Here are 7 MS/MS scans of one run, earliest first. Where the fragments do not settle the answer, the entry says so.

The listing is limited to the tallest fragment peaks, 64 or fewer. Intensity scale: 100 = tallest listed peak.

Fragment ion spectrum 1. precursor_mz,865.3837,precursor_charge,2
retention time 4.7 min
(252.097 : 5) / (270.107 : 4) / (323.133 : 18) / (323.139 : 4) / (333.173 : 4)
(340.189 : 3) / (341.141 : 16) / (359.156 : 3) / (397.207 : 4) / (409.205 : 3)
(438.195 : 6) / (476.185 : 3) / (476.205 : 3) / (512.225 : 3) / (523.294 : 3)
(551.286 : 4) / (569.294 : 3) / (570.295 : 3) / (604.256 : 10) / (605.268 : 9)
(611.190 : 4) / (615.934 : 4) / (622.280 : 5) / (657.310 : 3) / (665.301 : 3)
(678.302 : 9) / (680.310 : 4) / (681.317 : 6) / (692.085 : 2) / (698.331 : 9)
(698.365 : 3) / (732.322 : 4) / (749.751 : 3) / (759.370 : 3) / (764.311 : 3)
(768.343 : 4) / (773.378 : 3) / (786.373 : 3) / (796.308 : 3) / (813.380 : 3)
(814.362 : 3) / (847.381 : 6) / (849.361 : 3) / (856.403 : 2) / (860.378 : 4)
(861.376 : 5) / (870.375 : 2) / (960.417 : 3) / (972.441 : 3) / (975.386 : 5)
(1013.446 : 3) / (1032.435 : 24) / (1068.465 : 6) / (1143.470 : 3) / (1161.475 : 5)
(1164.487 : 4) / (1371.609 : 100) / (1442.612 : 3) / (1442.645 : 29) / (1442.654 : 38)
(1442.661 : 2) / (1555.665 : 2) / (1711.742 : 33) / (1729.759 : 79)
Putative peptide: [Carbamidomethyl]-ETAPLEGDQQQGDER, 60%; else E[Carbamidomethyl]TAPLEGDQQQGDER, 10%; else other, 30%
Marked peaks for the first candidate: b2-H2O at 270.107, b3-H2O at 341.141, b3 at 359.156, PLEG internal at 397.207, b4-H2O at 438.195, y4 at 476.205, b5-H2O at 551.286, b5 at 569.294, b6 at 698.331, y6 at 732.322, y7 at 860.378, b8 at 870.375, y9 at 1032.435, y10-H2O at 1143.470, y10 at 1161.475, y12 at 1371.609, y13 at 1442.654, b14 at 1555.665, parent at 1729.759

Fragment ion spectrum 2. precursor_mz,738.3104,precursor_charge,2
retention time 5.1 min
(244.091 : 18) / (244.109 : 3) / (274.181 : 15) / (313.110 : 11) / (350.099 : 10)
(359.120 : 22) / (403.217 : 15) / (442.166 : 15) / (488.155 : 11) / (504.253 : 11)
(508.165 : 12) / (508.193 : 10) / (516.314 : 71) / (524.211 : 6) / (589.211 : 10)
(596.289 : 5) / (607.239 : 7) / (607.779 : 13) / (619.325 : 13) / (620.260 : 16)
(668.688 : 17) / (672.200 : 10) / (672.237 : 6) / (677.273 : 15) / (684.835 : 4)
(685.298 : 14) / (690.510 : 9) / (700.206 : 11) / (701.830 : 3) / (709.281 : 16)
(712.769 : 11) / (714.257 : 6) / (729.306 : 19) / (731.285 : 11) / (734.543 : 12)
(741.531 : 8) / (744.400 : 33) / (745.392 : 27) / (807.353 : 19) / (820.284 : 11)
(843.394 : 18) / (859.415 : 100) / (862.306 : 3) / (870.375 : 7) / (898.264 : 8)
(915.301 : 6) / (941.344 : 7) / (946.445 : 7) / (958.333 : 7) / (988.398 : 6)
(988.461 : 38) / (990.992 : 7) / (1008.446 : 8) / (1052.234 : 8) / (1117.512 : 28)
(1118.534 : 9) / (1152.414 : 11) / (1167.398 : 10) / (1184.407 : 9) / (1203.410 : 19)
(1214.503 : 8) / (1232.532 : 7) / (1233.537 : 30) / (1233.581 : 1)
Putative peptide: [Carbamidomethyl]-GEDEEDNNLEVR, 70%; else other, 30%
Marked peaks: b2 at 244.091, y2 at 274.181, b3 at 359.120, b4 at 488.155, y4 at 516.314, y10-H2O²⁺ at 607.779, parent-H2O²⁺ at 729.306, y6 at 744.400, y7 at 859.415, y8 at 988.461, y9 at 1117.512, b10-H2O at 1184.407, y10-H2O at 1214.503, y10 at 1232.532

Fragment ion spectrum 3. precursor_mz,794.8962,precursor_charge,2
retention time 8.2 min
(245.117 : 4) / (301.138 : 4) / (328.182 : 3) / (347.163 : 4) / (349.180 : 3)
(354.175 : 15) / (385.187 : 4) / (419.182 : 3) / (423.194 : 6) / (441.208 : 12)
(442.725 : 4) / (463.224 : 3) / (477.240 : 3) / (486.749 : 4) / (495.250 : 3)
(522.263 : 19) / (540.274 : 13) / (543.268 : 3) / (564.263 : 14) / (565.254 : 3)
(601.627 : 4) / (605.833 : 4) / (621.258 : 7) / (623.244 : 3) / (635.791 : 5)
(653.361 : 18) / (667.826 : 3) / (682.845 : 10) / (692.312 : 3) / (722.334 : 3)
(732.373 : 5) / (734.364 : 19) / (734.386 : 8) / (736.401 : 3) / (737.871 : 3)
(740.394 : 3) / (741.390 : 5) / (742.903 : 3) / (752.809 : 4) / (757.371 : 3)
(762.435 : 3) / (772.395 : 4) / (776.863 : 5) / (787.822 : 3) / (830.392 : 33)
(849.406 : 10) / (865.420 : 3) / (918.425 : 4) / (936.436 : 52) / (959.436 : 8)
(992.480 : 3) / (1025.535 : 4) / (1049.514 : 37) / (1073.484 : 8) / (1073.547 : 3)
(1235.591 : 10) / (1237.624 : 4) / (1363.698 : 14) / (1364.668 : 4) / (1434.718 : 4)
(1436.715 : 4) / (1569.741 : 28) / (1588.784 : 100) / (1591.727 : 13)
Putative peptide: [Carbamidomethyl]-SGPLAGISLGMVGC[Carbamidomethyl]GR, 35%; else other, 65%
Marked peaks: b6-H2O at 522.263, b6 at 540.274, b7 at 653.361, b8 at 740.394, y8 at 849.406, y9-H2O at 918.425, y9 at 936.436, y10 at 1049.514, parent at 1588.784

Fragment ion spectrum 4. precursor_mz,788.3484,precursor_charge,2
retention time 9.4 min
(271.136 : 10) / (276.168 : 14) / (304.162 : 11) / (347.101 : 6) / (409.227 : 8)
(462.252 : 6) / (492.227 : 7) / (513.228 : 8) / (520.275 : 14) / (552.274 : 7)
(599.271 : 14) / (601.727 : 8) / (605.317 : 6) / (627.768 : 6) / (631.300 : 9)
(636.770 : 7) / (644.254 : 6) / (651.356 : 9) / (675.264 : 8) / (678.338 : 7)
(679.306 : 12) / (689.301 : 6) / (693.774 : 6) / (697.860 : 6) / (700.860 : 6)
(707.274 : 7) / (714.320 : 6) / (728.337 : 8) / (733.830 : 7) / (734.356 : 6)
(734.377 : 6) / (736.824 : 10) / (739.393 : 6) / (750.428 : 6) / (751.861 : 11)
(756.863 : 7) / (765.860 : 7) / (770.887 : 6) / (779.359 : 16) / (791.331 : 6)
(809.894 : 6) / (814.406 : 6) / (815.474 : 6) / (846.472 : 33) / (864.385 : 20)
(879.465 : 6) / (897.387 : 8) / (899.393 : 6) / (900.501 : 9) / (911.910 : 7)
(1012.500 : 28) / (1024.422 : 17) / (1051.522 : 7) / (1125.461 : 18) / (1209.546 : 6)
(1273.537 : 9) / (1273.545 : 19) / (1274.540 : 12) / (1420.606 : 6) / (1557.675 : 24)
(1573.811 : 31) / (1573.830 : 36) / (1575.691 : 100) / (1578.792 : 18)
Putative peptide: [Carbamidomethyl]-VFFTC[Carbamidomethyl]NAC[Carbamidomethyl]GESVK, 70%; else other, 30%
Marked peaks: a2 at 276.168, b2 at 304.162, y4 at 462.252, b4 at 552.274, y11-H2O²⁺ at 627.768, y11²⁺ at 636.770, y6 at 679.306, y8 at 864.385, b7 at 897.387, y9 at 1024.422, y10 at 1125.461, parent at 1575.691

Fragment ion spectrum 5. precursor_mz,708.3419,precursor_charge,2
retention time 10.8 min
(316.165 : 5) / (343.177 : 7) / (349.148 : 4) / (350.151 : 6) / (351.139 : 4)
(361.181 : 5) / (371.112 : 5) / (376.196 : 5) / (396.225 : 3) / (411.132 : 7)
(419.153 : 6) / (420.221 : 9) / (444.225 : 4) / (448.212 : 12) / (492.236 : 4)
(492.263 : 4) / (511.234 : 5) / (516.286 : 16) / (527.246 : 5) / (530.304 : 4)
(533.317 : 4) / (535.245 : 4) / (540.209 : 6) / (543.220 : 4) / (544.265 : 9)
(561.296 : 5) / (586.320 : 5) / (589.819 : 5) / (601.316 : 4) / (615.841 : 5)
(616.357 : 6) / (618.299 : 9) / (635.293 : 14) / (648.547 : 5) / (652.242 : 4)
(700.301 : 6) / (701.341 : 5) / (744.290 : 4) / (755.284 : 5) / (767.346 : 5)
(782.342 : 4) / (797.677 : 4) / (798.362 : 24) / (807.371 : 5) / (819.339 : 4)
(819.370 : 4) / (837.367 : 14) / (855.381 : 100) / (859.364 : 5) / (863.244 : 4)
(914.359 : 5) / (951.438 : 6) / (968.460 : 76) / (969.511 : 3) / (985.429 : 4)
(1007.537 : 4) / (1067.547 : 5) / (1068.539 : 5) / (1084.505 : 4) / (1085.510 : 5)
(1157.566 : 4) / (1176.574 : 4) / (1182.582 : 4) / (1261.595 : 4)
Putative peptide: SFNVLGYTNSEGK, 90%
Marked peaks: b3 at 349.148, FNV internal at 361.181, a4 at 420.221, b4 at 448.212, b5-NH3 at 544.265, b5 at 561.296, y6 at 635.293, y7 at 798.362, y8-H2O at 837.367, y8 at 855.381, y9-NH3 at 951.438, y9 at 968.460, y10 at 1067.547

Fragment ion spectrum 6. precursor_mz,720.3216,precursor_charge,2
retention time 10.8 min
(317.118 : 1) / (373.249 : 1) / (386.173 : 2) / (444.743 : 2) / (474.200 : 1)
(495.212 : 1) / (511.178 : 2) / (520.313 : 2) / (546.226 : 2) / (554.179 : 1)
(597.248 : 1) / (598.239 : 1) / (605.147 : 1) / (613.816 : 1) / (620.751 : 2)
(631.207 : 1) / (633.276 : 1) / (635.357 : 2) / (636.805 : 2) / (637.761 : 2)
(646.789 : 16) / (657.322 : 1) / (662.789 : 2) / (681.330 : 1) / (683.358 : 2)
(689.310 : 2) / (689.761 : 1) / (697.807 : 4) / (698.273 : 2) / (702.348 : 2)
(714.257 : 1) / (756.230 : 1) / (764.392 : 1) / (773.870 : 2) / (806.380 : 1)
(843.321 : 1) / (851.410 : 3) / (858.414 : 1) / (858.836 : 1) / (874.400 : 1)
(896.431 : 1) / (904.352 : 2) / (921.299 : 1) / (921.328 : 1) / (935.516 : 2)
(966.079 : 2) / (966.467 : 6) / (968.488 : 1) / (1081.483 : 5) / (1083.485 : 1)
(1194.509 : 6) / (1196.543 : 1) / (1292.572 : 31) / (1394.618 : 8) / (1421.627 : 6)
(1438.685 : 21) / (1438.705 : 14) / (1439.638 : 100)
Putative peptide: FPDNN[Deamidated]SEDFVVR, 95%
Marked peaks: y3 at 373.249, b4 at 474.200, y5 at 635.357, y11²⁺ at 646.789, y6 at 764.392, y7 at 851.410, y8 at 966.467, y11 at 1292.572, parent at 1439.638

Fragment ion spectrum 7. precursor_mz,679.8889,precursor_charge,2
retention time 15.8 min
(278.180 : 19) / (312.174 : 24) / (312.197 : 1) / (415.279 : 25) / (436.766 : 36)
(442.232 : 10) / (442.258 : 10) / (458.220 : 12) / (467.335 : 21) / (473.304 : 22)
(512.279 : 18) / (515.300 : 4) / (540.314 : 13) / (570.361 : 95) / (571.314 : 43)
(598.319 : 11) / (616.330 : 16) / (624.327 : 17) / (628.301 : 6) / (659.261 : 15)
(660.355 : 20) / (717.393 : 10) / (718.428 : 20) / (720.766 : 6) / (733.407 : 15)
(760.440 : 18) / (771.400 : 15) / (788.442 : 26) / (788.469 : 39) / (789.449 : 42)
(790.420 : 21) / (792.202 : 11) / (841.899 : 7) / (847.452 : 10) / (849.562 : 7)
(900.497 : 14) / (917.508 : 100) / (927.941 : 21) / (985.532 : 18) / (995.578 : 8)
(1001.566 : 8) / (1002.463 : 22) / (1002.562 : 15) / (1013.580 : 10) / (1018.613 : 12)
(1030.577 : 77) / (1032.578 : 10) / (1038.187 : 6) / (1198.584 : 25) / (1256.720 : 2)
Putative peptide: [Carbamidomethyl]-GTLIEAFPVLGGK, 70%; else other, 30%
Marked peaks: b4 at 442.258, y5 at 473.304, y6 at 570.361, b5 at 571.314, b6-H2O at 624.327, b7-H2O at 771.400, y8 at 788.469, y9-NH3 at 900.497, y9 at 917.508, b9 at 985.532, y10-NH3 at 1013.580, y10 at 1030.577

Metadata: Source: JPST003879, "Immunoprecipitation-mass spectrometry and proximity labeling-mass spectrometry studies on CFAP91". The sample material stems from Mus musculus. The study asks which proteins interact with or lie close to the radial spoke 3 protein CFAP91 in mouse testis and sperm. Testis lysates from wild-type mice and from Cfap91 knockout mice rescued with a CFAP91-BioID2-3xFLAG transgene were immunoprecipitated with anti-FLAG. Sperm from the same genotypes were biotin-labelled and streptavidin pull-downs were analysed by LC-MS/MS. Recorded for this sample: method: nanoLC-MS/MS, timsTOF Pro. The enzyme used for digestion was trypsin.